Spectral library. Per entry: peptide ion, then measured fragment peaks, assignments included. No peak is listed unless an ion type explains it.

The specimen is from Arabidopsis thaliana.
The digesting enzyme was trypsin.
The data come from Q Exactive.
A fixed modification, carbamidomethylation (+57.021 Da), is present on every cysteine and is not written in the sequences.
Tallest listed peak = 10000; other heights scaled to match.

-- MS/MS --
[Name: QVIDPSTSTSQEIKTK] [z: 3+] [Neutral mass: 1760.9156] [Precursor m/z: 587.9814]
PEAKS
* m=438.231 i=1357 = b4-H2O
* m=605.319 i=2222 = y11^2
* m=618.378 i=828 = y5
* m=653.850 i=10000 = y12^2
* m=711.361 i=2051 = y13^2
* m=746.450 i=883 = y6
* m=833.472 i=2404 = y7
* m=934.524 i=2023 = y8
* m=1021.549 i=1438 = y9
* m=1209.623 i=2729 = y11
Est. probability: 0.99

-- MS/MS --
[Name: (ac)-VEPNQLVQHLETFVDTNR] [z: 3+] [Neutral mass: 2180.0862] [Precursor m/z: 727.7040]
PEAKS
* m=505.230 i=1765 = y4
* m=604.309 i=1938 = y5
* m=616.310 i=3271 = y10^2
* m=729.871 i=3216 = y12^2
* m=751.371 i=2673 = y6
* m=786.405 i=1689 = y13^2
* m=850.440 i=1808 = y14^2
* m=852.426 i=2773 = y7
* m=907.463 i=1542 = y15^2
* m=947.491 i=2911 = y16-NH3^2
* m=955.991 i=10000 = y16^2
* m=981.462 i=2152 = y8
* m=1094.549 i=5075 = y9
* m=1231.587 i=2765 = y10
Est. probability: 0.99

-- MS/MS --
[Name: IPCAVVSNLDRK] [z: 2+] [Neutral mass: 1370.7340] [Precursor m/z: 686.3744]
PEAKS
* m=581.297 i=1191 = y10^2
* m=629.829 i=10000 = y11^2
* m=732.404 i=1960 = y6
* m=930.533 i=2759 = y8
* m=1001.567 i=1779 = y9
* m=1161.597 i=2561 = y10
Est. probability: 0.99

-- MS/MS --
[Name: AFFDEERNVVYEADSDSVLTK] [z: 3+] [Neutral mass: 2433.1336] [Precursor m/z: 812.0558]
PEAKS
* m=505.227 i=1186 = b8^2
* m=547.352 i=799 = y5
* m=554.753 i=737 = b9^2
* m=614.288 i=586 = y11^2
* m=662.369 i=810 = y6
* m=749.400 i=1498 = y7
* m=864.436 i=3728 = y8
* m=935.468 i=4917 = y9
* m=977.477 i=930 = y17^2
* m=1009.446 i=4152 = b8
* m=1064.516 i=3179 = y10
* m=1080.520 i=1108 = a9
* m=1108.515 i=8616 = b9
* m=1207.573 i=10000 = b10
* m=1227.573 i=6215 = y11
Est. probability: 0.99